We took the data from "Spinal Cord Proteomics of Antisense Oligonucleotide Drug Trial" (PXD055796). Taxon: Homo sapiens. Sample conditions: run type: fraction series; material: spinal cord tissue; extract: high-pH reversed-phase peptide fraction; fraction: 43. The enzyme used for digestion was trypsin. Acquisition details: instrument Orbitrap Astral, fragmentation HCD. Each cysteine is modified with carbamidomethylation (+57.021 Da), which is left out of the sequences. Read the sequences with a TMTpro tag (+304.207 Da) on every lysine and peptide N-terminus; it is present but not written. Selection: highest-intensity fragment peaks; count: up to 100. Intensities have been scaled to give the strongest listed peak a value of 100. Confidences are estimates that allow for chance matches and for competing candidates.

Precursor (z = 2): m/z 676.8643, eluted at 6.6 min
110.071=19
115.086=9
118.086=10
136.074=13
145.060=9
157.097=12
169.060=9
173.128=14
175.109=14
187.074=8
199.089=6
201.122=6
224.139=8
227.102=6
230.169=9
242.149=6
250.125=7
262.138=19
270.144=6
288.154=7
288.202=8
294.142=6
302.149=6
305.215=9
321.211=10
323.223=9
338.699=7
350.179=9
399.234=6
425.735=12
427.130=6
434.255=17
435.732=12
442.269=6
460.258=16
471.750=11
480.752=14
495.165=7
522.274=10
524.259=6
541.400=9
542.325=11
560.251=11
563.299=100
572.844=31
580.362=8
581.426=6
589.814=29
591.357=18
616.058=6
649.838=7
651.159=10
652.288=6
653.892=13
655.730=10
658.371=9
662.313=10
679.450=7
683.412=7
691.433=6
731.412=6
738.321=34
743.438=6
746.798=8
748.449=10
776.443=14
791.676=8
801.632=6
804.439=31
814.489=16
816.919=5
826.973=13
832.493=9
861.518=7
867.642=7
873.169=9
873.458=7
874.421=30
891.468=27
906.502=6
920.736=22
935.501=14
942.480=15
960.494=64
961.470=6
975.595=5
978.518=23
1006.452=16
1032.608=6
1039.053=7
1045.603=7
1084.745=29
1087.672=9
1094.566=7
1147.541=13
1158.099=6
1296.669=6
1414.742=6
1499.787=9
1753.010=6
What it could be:
* EEIQSSISGV (confidence 99%)
Chemical formula: C51[13C]7H98N12[15N]2O22
Calculated mass: 1351.7156 Da
Backbone bonds with an ion: 8 of 9
Source protein: Ras GTPase-activating-like protein IQGAP1 (IQGAP1, P46940)
Protein positions: 723-732
Taxon: Homo sapiens
Precursor neutral mass: 1351.714 Da
Peaks accounted for: 563.299 b2 | 960.494 b6-H2O | 804.439 b4 | 891.468 b5 | 978.518 b6 | 262.138 y3 | 434.255 b1 | 776.443 a4 | 175.109 y2 | 157.097 y2-H2O | 118.086 y1 | 305.215 tag ion | 658.371 b3-H2O | 288.154 internal SSI | 873.458 b5-H2O | 961.470 b6-NH3 | 270.144 internal SSI-H2O